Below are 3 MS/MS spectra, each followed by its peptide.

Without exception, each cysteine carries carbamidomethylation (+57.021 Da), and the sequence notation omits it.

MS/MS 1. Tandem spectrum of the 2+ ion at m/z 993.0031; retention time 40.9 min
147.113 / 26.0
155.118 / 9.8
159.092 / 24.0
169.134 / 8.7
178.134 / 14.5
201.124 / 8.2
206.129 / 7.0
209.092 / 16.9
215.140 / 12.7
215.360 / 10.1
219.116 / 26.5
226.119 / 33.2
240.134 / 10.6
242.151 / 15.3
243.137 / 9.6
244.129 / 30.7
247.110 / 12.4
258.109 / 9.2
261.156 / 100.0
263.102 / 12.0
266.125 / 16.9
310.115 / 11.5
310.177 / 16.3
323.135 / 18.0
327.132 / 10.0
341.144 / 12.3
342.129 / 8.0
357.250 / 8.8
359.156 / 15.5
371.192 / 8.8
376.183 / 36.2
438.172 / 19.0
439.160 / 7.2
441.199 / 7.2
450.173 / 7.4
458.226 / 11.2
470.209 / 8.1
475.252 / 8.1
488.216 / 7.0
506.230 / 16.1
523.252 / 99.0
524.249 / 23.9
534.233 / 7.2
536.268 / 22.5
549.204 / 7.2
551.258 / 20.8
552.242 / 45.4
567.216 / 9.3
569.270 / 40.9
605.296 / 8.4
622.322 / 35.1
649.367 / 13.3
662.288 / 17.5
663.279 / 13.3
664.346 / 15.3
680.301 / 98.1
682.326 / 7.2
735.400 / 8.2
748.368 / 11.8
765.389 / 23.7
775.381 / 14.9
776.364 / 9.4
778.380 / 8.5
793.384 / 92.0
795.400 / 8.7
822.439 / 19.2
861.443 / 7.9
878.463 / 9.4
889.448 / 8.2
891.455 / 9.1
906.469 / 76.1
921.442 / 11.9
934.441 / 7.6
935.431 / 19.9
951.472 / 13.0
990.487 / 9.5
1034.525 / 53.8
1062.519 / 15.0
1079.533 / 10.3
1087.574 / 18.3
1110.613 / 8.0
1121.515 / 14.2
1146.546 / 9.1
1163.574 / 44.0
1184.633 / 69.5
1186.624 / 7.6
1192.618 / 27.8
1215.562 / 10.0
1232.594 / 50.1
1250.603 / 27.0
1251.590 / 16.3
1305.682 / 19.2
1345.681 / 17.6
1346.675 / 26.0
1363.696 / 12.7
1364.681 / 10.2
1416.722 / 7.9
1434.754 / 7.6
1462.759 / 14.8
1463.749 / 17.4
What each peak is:
147.113  y1
201.124  internal-SL
215.140  a2
242.151  internal-QL
243.137  b2
244.129  y2-NH3
258.109  internal-QE
261.156  y2
263.102  internal-FD
266.125  internal-HQ
310.115  internal-GDH
359.156  y3-NH3
371.192  internal-LQE
376.183  y3
438.172  internal-GDHQ
439.160  internal-EGDH
458.226  internal-LQES
475.252  internal-LVFD
506.230  y4-NH3
523.252  y4
524.249  a5
534.233  b5-H2O
552.242  b5
605.296  y5-NH3
622.322  y5
662.288  b6-H2O
663.279  b6-NH3
680.301  b6
735.400  y6
765.389  a7
775.381  b7-H2O
776.364  b7-NH3
793.384  b7
822.439  y7
889.448  b8-NH3
906.469  b8
934.441  y8-NH3
951.472  y8
1034.525  b9
1062.519  y9-NH3
1079.533  y9
1146.546  b10-NH3
1163.574  b10
1192.618  y10
1232.594  b11-H2O
1250.603  b11
1305.682  y11
1345.681  b12-H2O
1346.675  b12-NH3
1363.696  b12
1416.722  y12-NH3
1434.754  a13
1462.759  b13
Putative IDs:
#1 LEGDHQLLQESLVFDNK: 0.99
Likely interfering peptide: KPEDWDEEM(+15.99)DGEWEPPVIQNPEYK (3+), giving y2 310.177, y4 536.268, y7 891.455, y9 1087.574, y10 1184.633

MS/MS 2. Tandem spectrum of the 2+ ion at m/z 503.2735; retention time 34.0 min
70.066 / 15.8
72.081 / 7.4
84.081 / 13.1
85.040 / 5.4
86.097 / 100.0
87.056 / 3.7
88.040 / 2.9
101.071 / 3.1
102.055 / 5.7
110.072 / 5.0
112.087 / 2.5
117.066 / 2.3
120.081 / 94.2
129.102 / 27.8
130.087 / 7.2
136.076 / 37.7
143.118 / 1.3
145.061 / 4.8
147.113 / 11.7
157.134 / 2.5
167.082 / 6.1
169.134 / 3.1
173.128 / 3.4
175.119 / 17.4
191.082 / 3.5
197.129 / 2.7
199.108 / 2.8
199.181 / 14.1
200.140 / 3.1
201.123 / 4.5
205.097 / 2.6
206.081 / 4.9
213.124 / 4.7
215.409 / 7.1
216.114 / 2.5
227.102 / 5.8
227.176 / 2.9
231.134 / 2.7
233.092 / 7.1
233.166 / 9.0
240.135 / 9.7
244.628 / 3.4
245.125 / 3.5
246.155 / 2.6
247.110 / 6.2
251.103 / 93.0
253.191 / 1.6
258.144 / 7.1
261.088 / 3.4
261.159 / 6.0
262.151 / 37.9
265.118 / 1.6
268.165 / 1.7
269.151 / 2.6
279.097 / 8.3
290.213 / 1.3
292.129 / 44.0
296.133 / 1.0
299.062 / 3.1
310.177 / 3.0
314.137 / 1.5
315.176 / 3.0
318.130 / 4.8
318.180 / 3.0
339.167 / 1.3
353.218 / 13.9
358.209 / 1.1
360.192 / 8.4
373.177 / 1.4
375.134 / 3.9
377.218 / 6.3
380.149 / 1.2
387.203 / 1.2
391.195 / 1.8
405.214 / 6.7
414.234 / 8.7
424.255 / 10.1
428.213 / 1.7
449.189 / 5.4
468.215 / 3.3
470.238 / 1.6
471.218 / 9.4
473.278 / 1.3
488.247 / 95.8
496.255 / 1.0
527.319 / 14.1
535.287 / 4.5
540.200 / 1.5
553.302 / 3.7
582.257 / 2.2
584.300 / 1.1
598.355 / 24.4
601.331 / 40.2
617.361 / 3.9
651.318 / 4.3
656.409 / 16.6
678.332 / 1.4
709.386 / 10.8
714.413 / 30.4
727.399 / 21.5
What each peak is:
70.066  P immonium
86.097  L/I immonium
102.055  E immonium
112.087  R-NH3 immonium
117.066  a2
120.081  F immonium
145.061  b2
175.119  y1
199.108  internal-PE-CO
199.181  internal-LL-CO
205.097  internal-GF
227.102  internal-PE
227.176  internal-LL
233.166  internal-FL-CO
244.628  y4^2
245.125  y2-NH3
261.159  internal-FL
262.151  y2
292.129  b3
314.137  internal-PES
318.180  internal-GFL
377.218  a4
387.203  b4-H2O
391.195  y3
405.214  b4
470.238  y4-H2O
471.218  y4-NH3
488.247  y4
584.300  y5-NH3
601.331  y5
714.413  y6
Putative IDs:
#1 SGFLLPESR: 0.99

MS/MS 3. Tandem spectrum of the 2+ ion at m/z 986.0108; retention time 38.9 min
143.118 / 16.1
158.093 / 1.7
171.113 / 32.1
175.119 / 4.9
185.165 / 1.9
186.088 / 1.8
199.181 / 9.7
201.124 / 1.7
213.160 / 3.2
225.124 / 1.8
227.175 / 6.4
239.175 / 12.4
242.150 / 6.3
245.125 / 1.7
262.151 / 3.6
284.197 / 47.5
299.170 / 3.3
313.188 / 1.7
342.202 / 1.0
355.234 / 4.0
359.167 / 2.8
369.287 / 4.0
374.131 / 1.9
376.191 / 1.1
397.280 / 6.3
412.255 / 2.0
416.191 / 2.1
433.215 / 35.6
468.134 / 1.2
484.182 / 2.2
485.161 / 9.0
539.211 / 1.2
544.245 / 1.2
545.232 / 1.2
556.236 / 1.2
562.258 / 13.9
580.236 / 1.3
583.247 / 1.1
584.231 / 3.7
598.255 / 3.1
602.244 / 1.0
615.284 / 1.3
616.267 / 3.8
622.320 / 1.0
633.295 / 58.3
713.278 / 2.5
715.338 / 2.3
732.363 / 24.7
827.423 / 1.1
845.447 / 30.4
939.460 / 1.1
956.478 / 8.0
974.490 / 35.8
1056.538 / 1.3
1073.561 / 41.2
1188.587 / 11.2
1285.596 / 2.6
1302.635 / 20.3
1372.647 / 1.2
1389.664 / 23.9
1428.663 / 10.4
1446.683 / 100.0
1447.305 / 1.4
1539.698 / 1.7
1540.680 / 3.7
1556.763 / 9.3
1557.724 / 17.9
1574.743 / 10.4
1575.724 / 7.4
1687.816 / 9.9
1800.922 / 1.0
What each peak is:
143.118  a2
158.093  y1-NH3
171.113  b2
175.119  y1
185.165  internal-VL-CO
186.088  internal-QG
199.181  internal-LL-CO
213.160  internal-VL
227.175  internal-LL
242.150  internal-LQ
245.125  y2-NH3
262.151  y2
284.197  b3
299.170  internal-LQG
342.202  internal-VEL
355.234  internal-LLQ
359.167  y3-NH3
369.287  a4
374.131  internal-GSND
376.191  y3
397.280  b4
412.255  internal-LLQG
416.191  y4-NH3
433.215  y4
544.245  y5-H2O
545.232  y5-NH3
562.258  y5
615.284  y6-H2O
616.267  y6-NH3
633.295  y6
715.338  y7-NH3
732.363  y7
845.447  y8
956.478  y9-H2O
974.490  y9
1056.538  y10-NH3
1073.561  y10
1188.587  y11
1285.596  y12-NH3
1302.635  y12
1372.647  y13-NH3
1389.664  y13
1428.663  y14-H2O
1446.683  y14
1557.724  y15-NH3
1574.743  y15
1687.816  y16
1800.922  y17
Putative IDs:
#1 AVLLQGSNDVELVAEGNSR: 0.99

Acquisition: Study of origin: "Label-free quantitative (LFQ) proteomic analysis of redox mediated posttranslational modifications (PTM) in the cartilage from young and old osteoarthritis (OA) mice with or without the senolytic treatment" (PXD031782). The sample was obtained from Mus musculus. The study asks whether intra-articular senolytic treatment (UBX0101, a p53/MDM2 interaction inhibitor) changes oxidative post-translational modifications (advanced glycation and lipoxidation end products) and protein abundance in knee joint cartilage of young and aged mice with surgically induced osteoarthritis. Young (10 week) and aged (19 month) male mice received anterior cruciate ligament transection and then vehicle or UBX0101 injections, and cartilage proteins were analysed by label-free proteomics. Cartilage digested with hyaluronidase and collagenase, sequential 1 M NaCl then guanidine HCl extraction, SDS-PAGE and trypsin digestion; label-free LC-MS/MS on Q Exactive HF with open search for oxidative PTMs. Protease for the digest: trypsin. The measurements were made on Q Exactive HF.